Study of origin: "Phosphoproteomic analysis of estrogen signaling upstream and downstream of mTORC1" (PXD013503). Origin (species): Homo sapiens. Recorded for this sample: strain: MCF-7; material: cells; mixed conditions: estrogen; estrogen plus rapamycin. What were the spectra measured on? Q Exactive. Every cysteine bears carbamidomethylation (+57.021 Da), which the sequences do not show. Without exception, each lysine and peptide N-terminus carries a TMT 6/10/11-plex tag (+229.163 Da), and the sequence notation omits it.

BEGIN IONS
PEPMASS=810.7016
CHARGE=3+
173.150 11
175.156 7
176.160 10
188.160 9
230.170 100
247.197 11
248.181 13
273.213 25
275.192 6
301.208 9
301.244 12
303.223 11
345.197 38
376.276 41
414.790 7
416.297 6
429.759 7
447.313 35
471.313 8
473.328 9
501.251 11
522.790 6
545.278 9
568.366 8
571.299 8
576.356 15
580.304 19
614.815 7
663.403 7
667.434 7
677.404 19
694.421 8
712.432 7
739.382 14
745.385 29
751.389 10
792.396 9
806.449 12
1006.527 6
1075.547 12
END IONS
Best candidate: DSS(ph)KGEDS(ph)AEETEAK, 60%; or DS(ph)SKGEDS(ph)AEETEAK, 35%
The fragments leave the site open.
Protein's organism: Homo sapiens; Neutral mass: 2429.083 Da
Identified fragments (top candidate): 230.170 is whole tag; 345.197 is b1; 376.276 is y1; 429.759 is b4-H3PO4^2; 447.313 is y2; 501.251 is b3-H3PO4; 522.790 is b6-H3PO4^2; 576.356 is y3; 580.304 is b7-H3PO4^2; 677.404 is y4; 806.449 is y5; 1006.527 is y7; 1075.547 is y8-H3PO4